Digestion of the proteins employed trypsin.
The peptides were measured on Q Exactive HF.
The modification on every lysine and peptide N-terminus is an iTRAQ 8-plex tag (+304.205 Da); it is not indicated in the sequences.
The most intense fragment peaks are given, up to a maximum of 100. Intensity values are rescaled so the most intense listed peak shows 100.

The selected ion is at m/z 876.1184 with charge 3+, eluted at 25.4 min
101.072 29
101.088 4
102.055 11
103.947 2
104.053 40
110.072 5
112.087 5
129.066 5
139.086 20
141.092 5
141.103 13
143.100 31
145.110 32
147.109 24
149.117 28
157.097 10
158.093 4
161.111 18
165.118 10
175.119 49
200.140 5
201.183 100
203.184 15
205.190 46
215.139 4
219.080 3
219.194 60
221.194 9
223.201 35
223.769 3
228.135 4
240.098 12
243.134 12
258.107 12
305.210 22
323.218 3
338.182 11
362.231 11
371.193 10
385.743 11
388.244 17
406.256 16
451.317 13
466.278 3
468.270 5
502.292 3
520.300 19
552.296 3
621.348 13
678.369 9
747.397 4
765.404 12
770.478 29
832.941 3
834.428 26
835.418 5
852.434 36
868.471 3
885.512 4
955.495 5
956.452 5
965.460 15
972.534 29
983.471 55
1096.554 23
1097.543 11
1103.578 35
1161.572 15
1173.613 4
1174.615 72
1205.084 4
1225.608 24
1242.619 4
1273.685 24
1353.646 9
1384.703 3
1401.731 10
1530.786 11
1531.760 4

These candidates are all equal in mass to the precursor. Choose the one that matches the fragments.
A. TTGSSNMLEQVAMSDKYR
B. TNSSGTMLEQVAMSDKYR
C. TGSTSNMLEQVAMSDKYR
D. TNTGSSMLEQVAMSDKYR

TNTGSSMLEQVAMSDKYR (D). Matched b and y ions: 18 for A, 19 for B, 18 for C and 22 for D.

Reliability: 0.99
Assigned peaks:
ion	m/z
imm. Q	101.072
imm. E	102.055
imm. M	104.053
imm. R-NH3	112.087
y1-NH3	158.093
y1	175.119
internal QV-CO	200.140
internal LE-CO	215.139
internal SM	219.080
internal QV	228.135
internal EQ-H2O	240.098
internal LE	243.134
internal EQ	258.107
whole tag	305.210
y2	338.182
internal LEQ	371.193
y3++	385.743
b1	406.256
b2-H2O	502.292
b2	520.300
y6++	552.296
b3	621.348
b4	678.369
b5-H2O	747.397
b5	765.404
y3	770.478
b6-H2O	834.428
b6-NH3	835.418
b6	852.434
y4-NH3	868.471
y4	885.512
b7-H2O	965.460
y5	972.534
b7	983.471
b8	1096.554
y6	1103.578
y7	1174.615
b9	1225.608
y8	1273.685
b10	1353.646
y9-NH3	1384.703
y9	1401.731
y10	1530.786